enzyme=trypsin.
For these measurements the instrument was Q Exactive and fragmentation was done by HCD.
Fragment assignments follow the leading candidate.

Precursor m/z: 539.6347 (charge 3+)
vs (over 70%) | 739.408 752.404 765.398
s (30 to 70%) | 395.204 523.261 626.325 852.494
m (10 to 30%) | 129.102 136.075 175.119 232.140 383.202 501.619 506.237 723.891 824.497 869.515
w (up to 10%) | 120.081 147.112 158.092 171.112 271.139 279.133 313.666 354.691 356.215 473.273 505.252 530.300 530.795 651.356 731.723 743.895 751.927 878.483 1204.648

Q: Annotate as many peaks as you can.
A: 175.12 y1 | 232.14 y2 | 395.20 y3 | 523.26 y4 | 765.40 y5 | 383.20 y5 2+ | 878.48 y6 | 723.89 y11 2+ | 752.40 y12 2+ | 171.11 b2 | 626.33 b6 | 313.67 b6 2+ | 739.41 b7 | 852.49 b8 | 158.09 y1-NH3 | 505.25 y4-H2O | 506.24 y4-NH3 | 743.90 y12-NH3 2+ | 824.50 a8 | 136.08 Y immonium

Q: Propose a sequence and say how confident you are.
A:
  LGSRPDLIK(gg)QYGR, very high

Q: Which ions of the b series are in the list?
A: b2, b6, b7 and b8.

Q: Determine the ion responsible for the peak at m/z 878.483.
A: At m/z 878.483: y6, corresponding to the last 6 residues (IKQYGR), charge 1+.

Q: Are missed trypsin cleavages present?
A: No missed cleavages.

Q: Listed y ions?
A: y1, y2, y3, y4, y5, y6, y11 and y12.